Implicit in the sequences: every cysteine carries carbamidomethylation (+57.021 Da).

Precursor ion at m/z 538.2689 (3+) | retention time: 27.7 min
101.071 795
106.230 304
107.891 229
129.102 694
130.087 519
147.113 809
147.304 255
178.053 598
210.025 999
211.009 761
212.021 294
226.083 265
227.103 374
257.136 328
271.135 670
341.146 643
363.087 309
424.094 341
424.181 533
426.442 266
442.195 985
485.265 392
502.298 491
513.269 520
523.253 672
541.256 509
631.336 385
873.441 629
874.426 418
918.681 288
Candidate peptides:
1. PENTVAQNQEQQVK: 99%
Mods: none
Precursor error: -0.2 ppm
Share of listed intensity explained: 56%
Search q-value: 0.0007
Precursor neutral mass: 1611.785 Da
Order not shown by the fragments: P1-E2, A6-Q7, N8-Q9, Q11-V13
Ions assigned:
  101.071 immonium Q
  129.102 y1-H2O
  130.087 y1-NH3
  147.113 y1
  227.103 b2
  341.146 b3
  424.181 b4-H2O
  442.195 b4
  502.298 y4
  513.269 a5
  523.253 b5-H2O
  541.256 b5
  631.336 y5
  873.441 y7

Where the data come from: The enzyme used for digestion was trypsin. Peptides were fragmented with HCD and the spectra were recorded on Q Exactive.